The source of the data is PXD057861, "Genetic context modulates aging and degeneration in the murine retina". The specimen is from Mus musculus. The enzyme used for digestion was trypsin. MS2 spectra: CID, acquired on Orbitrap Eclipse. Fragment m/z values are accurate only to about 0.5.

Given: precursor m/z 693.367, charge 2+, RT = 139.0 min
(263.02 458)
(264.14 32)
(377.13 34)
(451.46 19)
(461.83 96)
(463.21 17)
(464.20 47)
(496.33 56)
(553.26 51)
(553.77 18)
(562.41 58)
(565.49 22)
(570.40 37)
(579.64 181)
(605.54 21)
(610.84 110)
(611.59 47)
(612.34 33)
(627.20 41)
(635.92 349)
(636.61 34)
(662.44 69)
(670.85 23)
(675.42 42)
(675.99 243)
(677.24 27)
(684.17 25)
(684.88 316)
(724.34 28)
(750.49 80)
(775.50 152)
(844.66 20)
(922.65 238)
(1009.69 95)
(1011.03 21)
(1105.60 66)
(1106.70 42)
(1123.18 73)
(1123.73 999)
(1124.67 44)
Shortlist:
* (+304.21)-DLELFSNPF, 99%
Formula: C59[13C]7H97N11[15N]2O19
Theoretical neutral mass: 1384.7199 Da
Explained intensity: 51%
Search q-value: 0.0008
Protein: EPM2A-interacting protein 1 (Epm2aip1, Q8VEH5)
Measured neutral mass: 1384.719 Da
Peptide ends: one end was not made by the enzyme
Marked peaks: 1123.73: b(7), 263.02: y(2), 922.65: b(5), 775.50: b(4), 1009.69: b(6), 662.44: b(3), 1105.60: b(7)-H2O, 464.20: y(4), 1124.67: b(7) iso1, 377.13: y(3), 724.34: y(6)